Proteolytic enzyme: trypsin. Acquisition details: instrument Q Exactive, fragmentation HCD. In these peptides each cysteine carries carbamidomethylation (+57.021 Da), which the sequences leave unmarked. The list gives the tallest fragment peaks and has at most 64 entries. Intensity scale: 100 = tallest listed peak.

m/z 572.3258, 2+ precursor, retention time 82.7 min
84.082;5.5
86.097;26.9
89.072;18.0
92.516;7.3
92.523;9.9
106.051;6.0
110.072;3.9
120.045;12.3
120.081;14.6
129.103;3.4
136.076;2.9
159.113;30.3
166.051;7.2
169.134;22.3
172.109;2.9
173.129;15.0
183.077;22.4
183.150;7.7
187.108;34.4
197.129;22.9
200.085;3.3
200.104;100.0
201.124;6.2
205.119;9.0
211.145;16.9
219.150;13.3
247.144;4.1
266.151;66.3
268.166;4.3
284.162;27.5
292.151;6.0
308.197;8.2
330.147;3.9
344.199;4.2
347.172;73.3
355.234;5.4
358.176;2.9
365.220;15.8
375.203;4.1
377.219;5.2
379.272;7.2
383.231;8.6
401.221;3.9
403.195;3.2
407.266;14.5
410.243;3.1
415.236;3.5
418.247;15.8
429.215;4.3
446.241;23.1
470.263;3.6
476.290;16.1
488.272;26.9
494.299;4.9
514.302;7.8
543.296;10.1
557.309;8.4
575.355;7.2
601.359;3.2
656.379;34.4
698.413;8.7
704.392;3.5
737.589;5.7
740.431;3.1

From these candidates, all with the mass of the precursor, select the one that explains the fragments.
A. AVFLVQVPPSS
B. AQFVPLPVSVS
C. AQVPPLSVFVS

B.

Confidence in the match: very high
Explained peaks: 86.10 -> imm(L/I), 106.05 -> y1, 120.08 -> imm(F), 169.13 -> int. VP-CO, 172.11 -> a2, 183.08 -> b2-NH3, 183.15 -> int. PL-CO, 187.11 -> y2-H2O, 197.13 -> int. VP, 200.10 -> b2, 205.12 -> y2, 211.15 -> int. PL, 219.15 -> int. FV-CO, 247.14 -> int. FV, 266.15 -> int. PVS-H2O, 284.16 -> int. PVS, 292.15 -> y3, 308.20 -> int. PLP, 330.15 -> b3-NH3, 344.20 -> int. FVP, 347.17 -> b3, 375.20 -> int. QFV, 383.23 -> int. PVSV, 407.27 -> int. VPLP, 418.25 -> a4, 429.22 -> b4-NH3, 446.24 -> b4, 470.26 -> y5-H2O, 488.27 -> y5, 494.30 -> int. PLPVS, 543.30 -> b5, 601.36 -> y6, 656.38 -> b6, 698.41 -> y7